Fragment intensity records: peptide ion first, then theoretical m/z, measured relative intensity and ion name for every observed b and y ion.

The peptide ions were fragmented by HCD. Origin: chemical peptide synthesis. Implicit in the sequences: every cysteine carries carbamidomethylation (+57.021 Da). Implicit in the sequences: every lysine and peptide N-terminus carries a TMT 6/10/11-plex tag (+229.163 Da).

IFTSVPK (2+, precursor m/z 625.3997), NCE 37
343.254|320 "b1" / 376.276|70 "y1" / 473.328|999 "y2" / 490.323|140 "b2"
572.397|80 "y3" / 591.370|110 "b3" / 659.429|100 "y4" / 678.402|290 "b4"
760.477|150 "y5" / 777.471|260 "b5" / 907.545|240 "y6"

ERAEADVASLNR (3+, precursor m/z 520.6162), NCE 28
175.119|170 "y1" / 258.161|50 "b2++" / 289.162|20 "y2" / 358.200|180 "b4++"
359.213|20 "b1" / 393.719|30 "b5++" / 402.246|30 "y3" / 451.232|999 "b6++"
489.278|150 "y4" / 500.767|100 "b7++" / 536.285|180 "b8++" / 560.315|220 "y5"
579.801|250 "b9++" / 601.318|30 "y11++" / 636.343|110 "b10++" / 659.383|400 "y6"
693.365|180 "b11++" / 774.410|40 "y7" / 845.448|50 "y8" / 901.458|20 "b6"
1045.527|20 "y10"

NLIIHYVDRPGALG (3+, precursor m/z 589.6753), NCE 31
189.123|50 "y2" / 260.160|10 "y3" / 344.213|30 "b1" / 410.766|699 "b5++"
414.235|30 "y5" / 457.297|270 "b2" / 492.297|210 "b6++" / 541.832|50 "b7++"
542.780|460 "y10++" / 570.381|669 "b3" / 599.322|80 "y11++" / 677.396|60 "b9++"
683.465|999 "b4" / 685.363|190 "y7" / 754.433|20 "b11++" / 784.431|589 "y8"
789.951|130 "b12++" / 820.524|60 "b5" / 947.495|839 "y9" / 1084.553|190 "y10"
1197.637|20 "y11"